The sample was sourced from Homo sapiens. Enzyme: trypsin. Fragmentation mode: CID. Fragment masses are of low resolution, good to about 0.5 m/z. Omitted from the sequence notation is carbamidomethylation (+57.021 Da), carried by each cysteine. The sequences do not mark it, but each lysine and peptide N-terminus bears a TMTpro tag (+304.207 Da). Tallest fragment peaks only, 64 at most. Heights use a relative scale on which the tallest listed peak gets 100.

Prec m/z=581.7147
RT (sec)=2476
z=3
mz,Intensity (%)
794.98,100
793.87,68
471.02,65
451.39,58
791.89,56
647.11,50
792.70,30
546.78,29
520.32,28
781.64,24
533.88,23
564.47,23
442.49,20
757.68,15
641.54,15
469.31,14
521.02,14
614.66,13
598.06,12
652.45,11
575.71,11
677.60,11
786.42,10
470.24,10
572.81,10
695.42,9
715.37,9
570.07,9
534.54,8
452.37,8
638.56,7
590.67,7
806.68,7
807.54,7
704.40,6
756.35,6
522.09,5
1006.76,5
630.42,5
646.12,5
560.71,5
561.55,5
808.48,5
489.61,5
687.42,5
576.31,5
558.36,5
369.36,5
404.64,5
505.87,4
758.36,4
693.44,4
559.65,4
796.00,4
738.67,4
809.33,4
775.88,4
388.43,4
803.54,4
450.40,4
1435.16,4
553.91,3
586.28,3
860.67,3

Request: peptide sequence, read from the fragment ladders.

Precursor: m/z 581.7147; charge: 3+; neutral mass: 1742.122 Da.

Beginning at water plus a proton (19.018), read the y ions from the C-terminus:
y1 451.39: +432.37 = K(+304.21)
y2 564.47: +113.08 = L/I
y3 677.60: +113.13 = L/I
y4 806.68: +129.08 = E
y6 1006.76: +200.08 = tentatively A + E, or L/I + S, or T + V, order unknown
Remaining mass between the last y ion and MH+: 736.37 = K(+304.21) with the terminal +304.21

Together the steps give K[200.08 Da]ELLK, with each open stretch written as its mass. Mass does not tell L from I, so L stands for either.

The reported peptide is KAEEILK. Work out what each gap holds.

AE accounts for the 200.08 gap (calc. 200.080).
Calculated mass 1742.112 Da; observed 1742.122 Da.

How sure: probable
Assignments:
* 369.36 = b1++
* 451.39 = y1
* 452.37 = y1 13C
* 469.31 = b3++
* 533.88 = b4++
* 564.47 = y2
* 590.67 = b5++
* 647.11 = b6++
* 677.60 = y3
* 806.68 = y4
* 1006.76 = y6